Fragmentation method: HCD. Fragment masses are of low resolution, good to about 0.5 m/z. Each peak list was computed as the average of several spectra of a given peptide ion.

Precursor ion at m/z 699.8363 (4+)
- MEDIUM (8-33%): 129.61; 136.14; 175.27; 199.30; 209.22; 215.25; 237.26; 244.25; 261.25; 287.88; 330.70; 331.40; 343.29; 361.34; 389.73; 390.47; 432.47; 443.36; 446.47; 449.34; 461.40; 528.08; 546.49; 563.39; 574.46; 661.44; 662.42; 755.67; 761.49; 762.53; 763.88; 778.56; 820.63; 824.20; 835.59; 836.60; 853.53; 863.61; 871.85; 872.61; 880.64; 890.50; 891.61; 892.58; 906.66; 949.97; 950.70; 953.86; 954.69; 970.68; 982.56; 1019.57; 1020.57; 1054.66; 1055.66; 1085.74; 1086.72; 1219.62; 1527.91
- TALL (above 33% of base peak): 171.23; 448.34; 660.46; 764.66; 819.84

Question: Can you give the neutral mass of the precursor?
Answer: With 1.00728 as the proton mass, (m/z − 1.00728) × 4 = 2795.316 Da.

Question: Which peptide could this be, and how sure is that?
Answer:
  HVSHLFGLYPGHTMSLEETPDLC[Carbamidomethyl]R 99%

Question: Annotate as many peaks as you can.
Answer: 136.14: Imm-Y | 175.27: y1 | 209.22: a2 | 237.26: b2 | 287.88: b5++ | 361.34: b6++ | 389.73: b7++ | 443.36: b4-H2O | 446.47: b8++ | 448.34: y3 | 449.34: y3 13C | 461.40: b4 | 528.08: b9++ | 563.39: y4 | 574.46: b5 | 660.46: y5 | 661.44: y5 13C | 761.49: y6 | 762.53: y6 13C | 778.56: b7 | 863.61: a8 or y15-NH3++ | 880.64: b16-H2O++ | 890.50: y7 | 953.86: y16++ or b17++ | 1019.57: y8 | 1020.57: y8 13C | 1054.66: b9 | 1055.66: b9 13C | 1219.62: y10

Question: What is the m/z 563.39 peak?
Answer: The peak at m/z 563.39 is the ion y4, which here means the last 4 residues (DLCR), charge 1+.

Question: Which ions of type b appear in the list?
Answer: b2, b4, b5, b6, b7, b8 and b9.

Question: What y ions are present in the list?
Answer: y1, y3, y4, y5, y6, y7, y8 and y10.